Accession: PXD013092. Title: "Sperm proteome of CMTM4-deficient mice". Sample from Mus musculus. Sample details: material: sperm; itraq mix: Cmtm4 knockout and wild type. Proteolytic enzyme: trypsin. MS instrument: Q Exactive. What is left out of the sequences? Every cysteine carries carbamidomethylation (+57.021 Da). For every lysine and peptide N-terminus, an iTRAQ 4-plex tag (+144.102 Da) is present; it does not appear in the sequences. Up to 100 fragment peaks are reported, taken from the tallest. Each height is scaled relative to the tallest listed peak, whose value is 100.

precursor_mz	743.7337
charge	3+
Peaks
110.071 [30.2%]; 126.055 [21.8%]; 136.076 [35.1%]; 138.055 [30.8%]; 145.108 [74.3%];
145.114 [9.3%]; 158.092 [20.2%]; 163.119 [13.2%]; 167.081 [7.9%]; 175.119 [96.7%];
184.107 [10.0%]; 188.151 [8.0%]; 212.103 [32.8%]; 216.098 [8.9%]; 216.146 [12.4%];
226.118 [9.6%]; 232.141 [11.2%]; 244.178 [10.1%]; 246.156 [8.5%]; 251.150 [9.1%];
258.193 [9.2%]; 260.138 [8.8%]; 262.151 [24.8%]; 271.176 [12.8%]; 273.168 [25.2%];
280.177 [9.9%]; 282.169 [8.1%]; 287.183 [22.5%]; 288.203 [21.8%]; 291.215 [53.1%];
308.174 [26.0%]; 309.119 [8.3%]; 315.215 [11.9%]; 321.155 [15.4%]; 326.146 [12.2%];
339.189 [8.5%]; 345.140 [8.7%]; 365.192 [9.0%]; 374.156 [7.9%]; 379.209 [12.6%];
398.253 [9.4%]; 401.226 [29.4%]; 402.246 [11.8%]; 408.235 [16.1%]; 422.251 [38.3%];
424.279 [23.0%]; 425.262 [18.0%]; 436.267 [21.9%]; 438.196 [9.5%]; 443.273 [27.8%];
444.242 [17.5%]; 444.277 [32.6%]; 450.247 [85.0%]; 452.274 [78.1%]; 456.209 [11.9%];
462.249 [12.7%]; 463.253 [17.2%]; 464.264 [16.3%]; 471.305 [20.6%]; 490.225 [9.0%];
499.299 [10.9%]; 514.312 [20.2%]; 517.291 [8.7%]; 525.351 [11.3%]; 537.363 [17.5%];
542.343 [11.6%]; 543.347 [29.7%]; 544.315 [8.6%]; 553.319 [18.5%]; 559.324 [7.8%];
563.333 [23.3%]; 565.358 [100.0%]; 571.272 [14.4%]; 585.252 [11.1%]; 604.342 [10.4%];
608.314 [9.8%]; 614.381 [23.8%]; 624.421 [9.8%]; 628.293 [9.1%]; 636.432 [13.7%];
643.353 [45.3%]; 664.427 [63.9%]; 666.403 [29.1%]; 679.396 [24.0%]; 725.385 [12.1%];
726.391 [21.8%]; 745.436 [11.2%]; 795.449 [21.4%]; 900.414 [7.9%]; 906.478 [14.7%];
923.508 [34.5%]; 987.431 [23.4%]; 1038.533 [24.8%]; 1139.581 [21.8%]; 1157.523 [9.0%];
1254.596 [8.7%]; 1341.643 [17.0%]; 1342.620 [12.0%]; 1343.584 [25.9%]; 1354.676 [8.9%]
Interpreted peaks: 175.12 y1, 288.20 y2, 425.26 y3, 553.32 y4, 666.40 y5, 795.45 y6, 923.51 y7, 1038.53 y8, 1139.58 y9, 1354.68 y11, 282.17 b1, 339.19 b2, 452.27 b3, 565.36 b4, 664.43 b5, 158.09 y1-NH3, 271.18 y2-NH3, 408.24 y3-NH3, 906.48 y7-NH3, 424.28 a3, 537.36 a4, 636.43 a5, 326.15 int(PNN), 345.14 int(TDQ), 379.21 int(LQH), 110.07 imm(H), 145.11 cleaved tag
Proposed sequence: HGLLVPNNTTDQELQHIR (0.99)
Modifications: only the fixed ones; Elemental formula: C93[13C]3H157N30[15N]O30; Error: +0.4 ppm; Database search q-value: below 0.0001; Taxon: Mus musculus; Measured neutral mass: 2228.179 Da; Order not fixed by the main ion series: P6-N7, N8-T9